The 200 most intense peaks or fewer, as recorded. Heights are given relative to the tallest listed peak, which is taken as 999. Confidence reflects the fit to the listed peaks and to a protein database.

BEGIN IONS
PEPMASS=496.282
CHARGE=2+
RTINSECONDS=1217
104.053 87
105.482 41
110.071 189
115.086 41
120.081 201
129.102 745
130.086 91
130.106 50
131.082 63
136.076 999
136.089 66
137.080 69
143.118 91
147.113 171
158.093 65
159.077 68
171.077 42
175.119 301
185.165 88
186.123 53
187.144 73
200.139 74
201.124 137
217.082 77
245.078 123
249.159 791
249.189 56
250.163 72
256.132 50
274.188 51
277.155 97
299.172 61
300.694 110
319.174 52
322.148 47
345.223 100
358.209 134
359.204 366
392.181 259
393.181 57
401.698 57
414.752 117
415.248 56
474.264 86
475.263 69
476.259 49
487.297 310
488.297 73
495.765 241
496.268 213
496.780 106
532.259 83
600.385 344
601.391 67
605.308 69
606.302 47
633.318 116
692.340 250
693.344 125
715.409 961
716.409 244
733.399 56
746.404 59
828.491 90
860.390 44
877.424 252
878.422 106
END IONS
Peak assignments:
136.076	immonium Y
715.409	y6
249.159	a2
359.204	y3
600.385	y5
487.297	y4
175.119	y1
392.181	b3
716.409	y6 13C
358.209	y6^2
414.752	y7^2
300.694	y5^2
277.155	b2
828.491	y7
488.297	y4 13C
250.163	a2 13C
137.080	immonium Y 13C
601.391	y5 13C
158.093	y1-17
393.181	b3 13C
Candidates:
#1 YIDIKPSR [99%]
Theoretical neutral mass: 990.5498 Da
Backbone bonds with an ion: 6 of 7
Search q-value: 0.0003
Likely also present: LGQSMEAVR, 2+, precursor 495.76. Ions: y2 274.188, b3 299.172, y3 345.223, y4 474.264, y5 605.308, y6 692.340, y8 877.424

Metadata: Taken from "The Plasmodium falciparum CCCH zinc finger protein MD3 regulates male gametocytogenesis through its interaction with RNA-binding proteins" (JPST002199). The study asks how the CCCH zinc finger protein MD3 controls male gametocyte development in Plasmodium falciparum. Proximity labelling (BioID) of MD3 in gametocytes, followed by mass spectrometry of the biotinylated proteins, was used to map its interaction network. Experimental condition: organism: Plasmodium falciparum. Protease used: trypsin. The technique used to fragment the peptides was HCD.